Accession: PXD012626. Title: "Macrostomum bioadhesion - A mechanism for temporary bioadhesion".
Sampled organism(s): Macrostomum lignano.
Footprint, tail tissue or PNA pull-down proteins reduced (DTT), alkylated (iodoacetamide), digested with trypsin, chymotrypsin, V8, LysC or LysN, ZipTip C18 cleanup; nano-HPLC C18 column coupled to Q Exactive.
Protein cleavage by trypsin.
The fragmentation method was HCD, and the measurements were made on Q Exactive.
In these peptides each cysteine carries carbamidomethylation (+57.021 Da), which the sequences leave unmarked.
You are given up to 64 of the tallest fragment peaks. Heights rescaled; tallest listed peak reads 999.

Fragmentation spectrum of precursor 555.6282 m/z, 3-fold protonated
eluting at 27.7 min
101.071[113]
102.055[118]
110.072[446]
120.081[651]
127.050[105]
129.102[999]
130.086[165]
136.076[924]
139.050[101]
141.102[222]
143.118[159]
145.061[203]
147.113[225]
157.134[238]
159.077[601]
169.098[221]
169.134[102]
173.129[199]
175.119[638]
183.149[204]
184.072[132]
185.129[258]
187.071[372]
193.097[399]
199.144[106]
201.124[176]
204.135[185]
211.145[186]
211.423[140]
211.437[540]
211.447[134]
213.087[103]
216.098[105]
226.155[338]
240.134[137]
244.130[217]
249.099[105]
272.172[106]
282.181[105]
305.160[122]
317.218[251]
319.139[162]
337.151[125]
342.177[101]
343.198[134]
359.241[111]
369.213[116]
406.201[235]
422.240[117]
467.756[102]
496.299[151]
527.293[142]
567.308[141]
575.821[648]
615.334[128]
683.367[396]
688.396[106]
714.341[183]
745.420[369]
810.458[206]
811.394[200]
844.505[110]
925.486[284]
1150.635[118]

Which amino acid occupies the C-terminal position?
R, arginine.

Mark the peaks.
y1 +R (175.119); y3 +AL (359.241); y4 +H (496.299); y7 +SLN (810.458); y8 +D (925.486); y9^2+ +K (527.293); y10 +P (1150.635); y10^2+ (575.821); y13^2+ +SGA (683.367); b2 +DA (187.071); y10-NH3^2+ (567.308); a2 (159.077); SGA internal (216.098); immonium H (110.072)

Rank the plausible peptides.
* DALSGAPKDSLNHALR | 99%

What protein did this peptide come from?
Elongation factor 1-beta (A0A1I8H1D8), residues 39 to 54; number of other genes with the same peptide: 5.

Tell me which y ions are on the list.
y1, y3, y4, y7, y8, y9, y10 and y13.